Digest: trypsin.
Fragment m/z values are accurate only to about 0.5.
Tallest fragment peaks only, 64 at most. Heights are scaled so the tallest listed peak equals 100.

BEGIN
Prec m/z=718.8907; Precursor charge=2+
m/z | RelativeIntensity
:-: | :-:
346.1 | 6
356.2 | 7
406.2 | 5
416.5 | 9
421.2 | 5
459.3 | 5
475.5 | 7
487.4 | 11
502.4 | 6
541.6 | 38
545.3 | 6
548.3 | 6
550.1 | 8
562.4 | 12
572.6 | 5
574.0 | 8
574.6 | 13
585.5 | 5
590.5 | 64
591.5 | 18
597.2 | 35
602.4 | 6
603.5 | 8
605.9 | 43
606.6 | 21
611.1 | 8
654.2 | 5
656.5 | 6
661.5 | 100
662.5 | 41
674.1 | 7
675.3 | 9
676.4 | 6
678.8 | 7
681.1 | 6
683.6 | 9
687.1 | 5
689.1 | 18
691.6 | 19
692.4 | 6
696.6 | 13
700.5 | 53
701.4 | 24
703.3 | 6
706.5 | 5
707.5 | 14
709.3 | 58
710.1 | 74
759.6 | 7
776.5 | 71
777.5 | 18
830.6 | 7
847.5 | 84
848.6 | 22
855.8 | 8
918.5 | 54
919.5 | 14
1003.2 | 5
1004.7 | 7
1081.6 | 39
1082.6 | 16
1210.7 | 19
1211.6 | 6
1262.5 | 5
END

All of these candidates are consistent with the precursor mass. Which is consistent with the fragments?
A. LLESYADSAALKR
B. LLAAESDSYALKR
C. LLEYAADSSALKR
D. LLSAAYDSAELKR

Candidate C, LLEYAADSSALKR.

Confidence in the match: confident
Peak annotations:
356.2  b3
416.5  y3
487.4  y4
541.6  y10 2+
562.4  a5
590.5  b5
591.5  b5 isotope
605.9  y11 2+
661.5  y6
662.5  y6 isotope
710.1  precursor-H2O 2+
776.5  y7
777.5  y7 isotope
830.6  y8-NH3
847.5  y8
848.6  y8 isotope
918.5  y9
919.5  y9 isotope
1081.6  y10
1082.6  y10 isotope
1210.7  y11
1211.6  y11 isotope